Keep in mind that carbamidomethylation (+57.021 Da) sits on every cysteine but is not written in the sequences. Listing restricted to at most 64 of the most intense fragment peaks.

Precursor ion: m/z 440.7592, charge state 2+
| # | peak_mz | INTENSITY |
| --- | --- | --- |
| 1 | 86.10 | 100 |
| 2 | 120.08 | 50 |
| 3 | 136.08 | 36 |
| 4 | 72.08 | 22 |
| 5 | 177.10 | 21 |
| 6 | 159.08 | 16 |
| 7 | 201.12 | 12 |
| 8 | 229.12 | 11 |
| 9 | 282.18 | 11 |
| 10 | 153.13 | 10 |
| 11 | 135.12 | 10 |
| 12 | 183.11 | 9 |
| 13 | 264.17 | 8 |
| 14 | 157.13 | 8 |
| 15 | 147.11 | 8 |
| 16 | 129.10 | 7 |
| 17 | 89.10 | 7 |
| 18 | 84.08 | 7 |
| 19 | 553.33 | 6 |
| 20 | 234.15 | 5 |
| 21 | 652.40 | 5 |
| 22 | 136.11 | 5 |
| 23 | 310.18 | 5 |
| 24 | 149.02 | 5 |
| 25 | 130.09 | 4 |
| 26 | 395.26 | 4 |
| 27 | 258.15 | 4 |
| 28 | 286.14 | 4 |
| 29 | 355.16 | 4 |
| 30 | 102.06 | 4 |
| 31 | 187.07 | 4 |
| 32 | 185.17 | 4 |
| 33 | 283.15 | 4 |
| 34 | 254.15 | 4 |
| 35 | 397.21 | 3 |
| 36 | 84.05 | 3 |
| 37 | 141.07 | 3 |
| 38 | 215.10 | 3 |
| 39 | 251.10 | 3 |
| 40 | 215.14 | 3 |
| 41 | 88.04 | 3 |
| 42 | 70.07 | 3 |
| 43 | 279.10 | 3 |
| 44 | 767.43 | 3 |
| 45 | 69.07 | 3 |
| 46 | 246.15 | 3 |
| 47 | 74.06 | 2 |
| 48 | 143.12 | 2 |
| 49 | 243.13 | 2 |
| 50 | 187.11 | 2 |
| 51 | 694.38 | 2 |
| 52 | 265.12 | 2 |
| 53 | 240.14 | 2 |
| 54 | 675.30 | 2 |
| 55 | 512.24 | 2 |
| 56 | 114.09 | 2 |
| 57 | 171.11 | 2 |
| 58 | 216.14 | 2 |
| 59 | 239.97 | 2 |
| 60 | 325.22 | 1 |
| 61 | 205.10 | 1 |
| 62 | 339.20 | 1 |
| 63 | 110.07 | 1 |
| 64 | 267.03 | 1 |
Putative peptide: LDVGTIEK(+6.02) (confident)
Molecular formula: C32[13C]6H67N9O14; Theoretical neutral mass: 879.5009 Da; Error: +3.4 ppm; Matched intensity: 53%; Backbone bonds with an ion: 6 of 7; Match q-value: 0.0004; Neutral mass: 879.504 Da; Residues whose order the peaks leave open: G4-T5
Matched peaks:
86.10,imm. L/I
72.08,imm. V
159.08,int. GT
201.12,a2
229.12,b2
282.18,y2
153.13,y1
135.12,y1-H2O
264.17,y2-H2O
553.33,y5
652.40,y6
136.11,y1-NH3
310.18,b3-H2O
395.26,y3
258.15,int. VGT
102.06,imm. E
84.05,imm. E-H2O
141.07,int. GT-H2O
215.10,int. DV
215.14,int. TI
88.04,imm. D
767.43,y7
74.06,imm. T
243.13,int. IE
187.11,int. DV-CO
240.14,int. VGT-H2O

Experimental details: The sample comes from Mus musculus. Epithelial cells were lysed in boiling SDS buffer, digested with LysC by FASP and fractionated by SAX into pH fractions. Mucus samples were prepared by FASP with guanidinium chloride. Analysis was by nanoLC-MS/MS on a Q Exactive. Peptide fragmentation: HCD.